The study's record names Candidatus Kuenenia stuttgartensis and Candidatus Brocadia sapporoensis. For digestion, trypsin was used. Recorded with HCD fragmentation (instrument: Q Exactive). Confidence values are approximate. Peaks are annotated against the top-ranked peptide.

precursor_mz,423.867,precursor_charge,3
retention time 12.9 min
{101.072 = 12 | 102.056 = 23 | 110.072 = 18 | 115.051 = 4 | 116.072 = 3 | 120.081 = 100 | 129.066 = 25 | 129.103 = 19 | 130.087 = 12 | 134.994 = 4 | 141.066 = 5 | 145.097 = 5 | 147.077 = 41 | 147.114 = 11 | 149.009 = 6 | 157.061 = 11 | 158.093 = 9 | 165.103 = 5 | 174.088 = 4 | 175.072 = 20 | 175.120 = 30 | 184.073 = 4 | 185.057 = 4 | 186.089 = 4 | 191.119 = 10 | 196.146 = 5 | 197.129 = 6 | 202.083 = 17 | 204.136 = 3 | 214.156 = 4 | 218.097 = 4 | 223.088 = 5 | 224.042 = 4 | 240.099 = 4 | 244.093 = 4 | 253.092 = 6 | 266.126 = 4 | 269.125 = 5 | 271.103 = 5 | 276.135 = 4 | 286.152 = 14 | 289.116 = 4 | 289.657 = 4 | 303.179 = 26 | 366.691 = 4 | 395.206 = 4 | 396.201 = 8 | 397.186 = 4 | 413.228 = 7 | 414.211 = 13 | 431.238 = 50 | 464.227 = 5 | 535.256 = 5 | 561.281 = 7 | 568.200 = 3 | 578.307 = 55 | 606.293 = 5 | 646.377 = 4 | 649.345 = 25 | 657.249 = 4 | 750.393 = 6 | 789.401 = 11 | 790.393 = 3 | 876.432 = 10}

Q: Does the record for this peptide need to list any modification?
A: No.

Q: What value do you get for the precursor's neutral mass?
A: (m/z − 1.00728) × 3 = 1268.579 Da.

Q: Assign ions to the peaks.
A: 101.072 -> imm Q | 120.081 -> imm F | 147.077 -> a2 | 157.061 -> b2-H2O | 158.093 -> y1-NH3 | 174.088 -> int. SN-CO | 175.072 -> b2 | 175.120 -> y1 | 184.073 -> int. SN-H2O | 202.083 -> int. SN | 244.093 -> b3-H2O | 271.103 -> int. SSN-H2O | 276.135 -> int. FQ | 286.152 -> y2-NH3 | 289.116 -> int. SSN | 289.657 -> y4²⁺ | 303.179 -> y2 | 366.691 -> y6-H2O²⁺ | 395.206 -> y7-H2O²⁺ | 413.228 -> y3-H2O | 414.211 -> y3-NH3 | 431.238 -> y3 | 561.281 -> y4-NH3 | 578.307 -> y4 | 649.345 -> y5 | 750.393 -> y6 | 789.401 -> y7-H2O | 790.393 -> y7-NH3 | 876.432 -> y8-H2O

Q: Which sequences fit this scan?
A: SSSNSGTAFQQR
Certainty: very strong, 99%

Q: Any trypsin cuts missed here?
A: There are none.

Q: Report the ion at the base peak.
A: That peak, m/z 120.081, is imm F: the immonium ion of phenylalanine.